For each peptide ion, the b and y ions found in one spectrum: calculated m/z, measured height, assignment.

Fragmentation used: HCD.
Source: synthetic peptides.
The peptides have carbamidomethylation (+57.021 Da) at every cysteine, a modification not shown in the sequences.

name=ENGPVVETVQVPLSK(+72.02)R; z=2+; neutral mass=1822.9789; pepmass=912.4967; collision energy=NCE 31
m/z (Th)	Relative intensity	label
175.119	137	y1
244.093	37	b2
301.114	43	b3
375.235	42	y2
398.167	7	b4
497.235	43	b5
575.351	17	y4
596.304	56	b6
672.404	1000	y5
725.346	36	b7
762.443	19	y13^2+
771.472	235	y6
826.394	5	b8
847.975	17	y15^2+
899.531	316	y7
925.463	5	b9
998.599	232	y8
1053.521	12	b10
1099.647	434	y9
1152.589	23	b11
1228.690	571	y10
1327.758	268	y11
1426.826	25	y12
1523.879	2	y13
1580.901	3	y14

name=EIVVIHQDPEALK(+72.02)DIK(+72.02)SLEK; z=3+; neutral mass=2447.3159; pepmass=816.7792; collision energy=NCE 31
m/z (Th)	Relative intensity	label
147.113	1000	y1
243.134	792	b2
276.155	390	y2
342.202	428	b3
346.211	173	b6^2+
389.239	259	y3
476.271	708	y4
516.280	98	b9^2+
552.811	400	y8^2+
554.355	17	b5
580.801	994	b10^2+
676.388	738	y5
691.414	47	b6
709.393	112	y11^2+
789.472	368	y6
815.433	366	y13^2+
819.472	120	b7
830.433	78	b14^2+
879.462	22	y14^2+
904.499	989	y7
934.499	326	b8
947.991	171	y15^2+
1004.534	48	y16^2+
1031.552	129	b9
1103.602	395	y18^2+
1104.615	689	y8
1151.612	52	b19^2+
1217.699	222	y9
1231.632	397	b11
1288.736	115	y10
1344.716	75	b12
1417.778	50	y11
1514.831	55	y12
1544.832	16	b13
1659.859	41	b14
1772.943	17	b15

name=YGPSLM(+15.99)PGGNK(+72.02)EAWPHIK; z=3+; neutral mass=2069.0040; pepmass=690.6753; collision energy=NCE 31
m/z (Th)	Relative intensity	label
147.113	310	y1
221.092	145	b2
260.197	123	y2
318.145	63	b3
376.216	66	y6^2+
397.256	230	y3
405.177	69	b4
494.309	1000	y4
518.261	310	b5
540.795	87	y8^2+
595.779	17	b11^2+
597.817	36	y9^2+
665.296	135	b6
680.388	340	y5
703.365	634	y12^2+
751.425	266	y6
762.349	27	b7
776.882	44	y13^2+
819.371	117	b8
837.385	178	b15^2+
880.468	308	y7
953.978	30	y17^2+
990.435	31	b10
1080.584	57	y8
1194.627	56	y9
1251.648	63	y10
1308.670	82	y11
1390.631	60	b13
1405.722	282	y12

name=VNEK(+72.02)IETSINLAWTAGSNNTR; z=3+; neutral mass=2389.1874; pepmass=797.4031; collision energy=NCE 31
m/z (Th)	Relative intensity	label
175.119	960	y1
214.119	101	b2
296.146	73	y5^2+
393.206	26	b6^2+
487.245	14	b8^2+
504.252	181	y4
539.257	46	y10^2+
543.277	355	b4
591.284	330	y5
595.799	64	y11^2+
600.809	106	b10^2+
648.306	957	y6
656.361	247	b5
719.343	780	y7
785.404	234	b6
803.403	75	y15^2+
820.391	609	y8
836.433	71	b14^2+
900.462	17	b16^2+
924.466	61	y17^2+
1006.470	1000	y9
1077.507	471	y10
1190.591	137	y11
1200.611	187	b10
1304.634	259	y12
1734.841	27	y16

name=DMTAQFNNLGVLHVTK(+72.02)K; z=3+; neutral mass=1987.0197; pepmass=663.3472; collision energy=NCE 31
m/z (Th)	Relative intensity	label
147.113	416	y1
247.075	1000	b2
342.706	96	y5^2+
347.229	136	y2
348.122	459	b3
448.277	319	y3
448.782	17	y7^2+
477.293	156	y8^2+
533.835	31	y9^2+
547.218	105	b5
547.345	301	y4
590.856	228	y10^2+
647.878	303	y11^2+
684.404	410	y5
694.286	5	b6
721.412	616	y12^2+
785.441	139	y13^2+
797.488	335	y6
820.960	395	y14^2+
871.483	279	y15^2+
896.556	64	y7
921.464	116	b16^2+
953.578	804	y8
1066.662	127	y9
1180.705	229	y10
1191.546	14	b11
1294.748	71	y11
1441.816	62	y12